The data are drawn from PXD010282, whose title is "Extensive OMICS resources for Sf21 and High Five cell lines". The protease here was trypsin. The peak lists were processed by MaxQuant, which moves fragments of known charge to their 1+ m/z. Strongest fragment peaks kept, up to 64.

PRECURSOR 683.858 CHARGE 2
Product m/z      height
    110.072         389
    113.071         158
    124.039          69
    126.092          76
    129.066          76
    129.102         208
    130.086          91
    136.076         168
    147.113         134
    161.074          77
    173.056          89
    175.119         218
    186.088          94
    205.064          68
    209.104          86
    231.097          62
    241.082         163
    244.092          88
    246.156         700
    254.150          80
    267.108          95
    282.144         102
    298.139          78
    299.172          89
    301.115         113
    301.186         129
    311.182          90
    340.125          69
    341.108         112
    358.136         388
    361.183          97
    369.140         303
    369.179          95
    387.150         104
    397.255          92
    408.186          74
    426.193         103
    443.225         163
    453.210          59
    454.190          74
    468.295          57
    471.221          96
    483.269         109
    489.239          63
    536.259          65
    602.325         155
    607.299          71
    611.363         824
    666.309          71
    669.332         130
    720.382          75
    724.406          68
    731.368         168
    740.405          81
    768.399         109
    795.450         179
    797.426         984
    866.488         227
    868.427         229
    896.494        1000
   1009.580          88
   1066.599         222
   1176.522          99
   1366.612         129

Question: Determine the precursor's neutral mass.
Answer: Subtract 1.00728 from the m/z and multiply the result by 2: 1365.701 Da.

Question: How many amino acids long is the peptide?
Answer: 14 residues in total.

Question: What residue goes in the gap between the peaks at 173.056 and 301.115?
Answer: The spacing of 128.059 matches glutamine (Q), whose residue mass is 128.059.

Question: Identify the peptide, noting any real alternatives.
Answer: GDQGIVGEPGRPGK
Probability: 0.99

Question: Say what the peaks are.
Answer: 147.113 (y1); 301.186 (y3); 611.363 (y6); 740.405 (y7); 797.426 (y8); 896.494 (y9); 1009.580 (y10); 1066.599 (y11); 173.056 (b2); 301.115 (b3); 358.136 (b4); 471.221 (b5); 129.102 (y1-H2O); 130.086 (y1-NH3); 340.125 (b4-H2O); 341.108 (b4-NH3); 453.210 (b5-H2O); 454.190 (b5-NH3); 443.225 (a5); 186.088 (int(QG)); 244.092 (int(DQ)); 299.172 (int(QGI)); 311.182 (int(PGR))

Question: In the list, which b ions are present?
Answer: b2, b3, b4 and b5.

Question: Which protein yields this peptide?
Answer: Collagen alpha-1(IV) chain (LOC118273020, A0A9R0ENF3, Spodoptera frugiperda), residues 230 to 243; it is shared, with other genes numbering 1.

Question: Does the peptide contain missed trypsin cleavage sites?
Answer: Missed sites: 0.